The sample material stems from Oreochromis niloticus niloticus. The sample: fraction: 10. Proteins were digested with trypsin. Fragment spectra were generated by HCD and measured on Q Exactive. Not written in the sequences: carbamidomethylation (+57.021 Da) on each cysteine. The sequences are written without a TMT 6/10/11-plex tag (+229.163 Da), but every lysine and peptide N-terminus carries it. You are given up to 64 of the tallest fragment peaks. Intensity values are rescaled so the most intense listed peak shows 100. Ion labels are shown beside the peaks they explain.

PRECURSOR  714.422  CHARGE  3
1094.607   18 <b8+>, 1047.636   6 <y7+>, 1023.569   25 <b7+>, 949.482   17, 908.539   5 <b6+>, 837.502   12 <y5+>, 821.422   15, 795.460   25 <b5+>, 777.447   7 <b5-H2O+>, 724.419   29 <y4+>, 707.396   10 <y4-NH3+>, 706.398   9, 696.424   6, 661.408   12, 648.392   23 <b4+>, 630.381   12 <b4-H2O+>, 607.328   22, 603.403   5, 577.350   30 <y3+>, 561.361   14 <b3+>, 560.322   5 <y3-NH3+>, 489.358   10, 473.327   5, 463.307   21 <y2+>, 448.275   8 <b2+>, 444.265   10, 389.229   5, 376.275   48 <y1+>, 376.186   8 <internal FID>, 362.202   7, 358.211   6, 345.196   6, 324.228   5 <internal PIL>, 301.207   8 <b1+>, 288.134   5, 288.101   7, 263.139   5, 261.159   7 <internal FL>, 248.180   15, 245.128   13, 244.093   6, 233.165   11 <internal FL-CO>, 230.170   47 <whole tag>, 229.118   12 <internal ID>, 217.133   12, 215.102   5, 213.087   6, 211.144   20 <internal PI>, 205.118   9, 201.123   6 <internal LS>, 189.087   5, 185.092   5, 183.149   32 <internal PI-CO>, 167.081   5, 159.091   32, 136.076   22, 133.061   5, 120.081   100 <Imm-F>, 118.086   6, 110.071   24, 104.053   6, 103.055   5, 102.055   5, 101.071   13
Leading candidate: AFLSFIDAPILFNSK
Chance of being right: 99%
Could also be: none
Modified residues: only the fixed ones; Calculated monoisotopic mass: 2140.2338 Da; Explained intensity: 61%; Bond coverage: 13 of 14; Residues the ladder does not order: P9-I10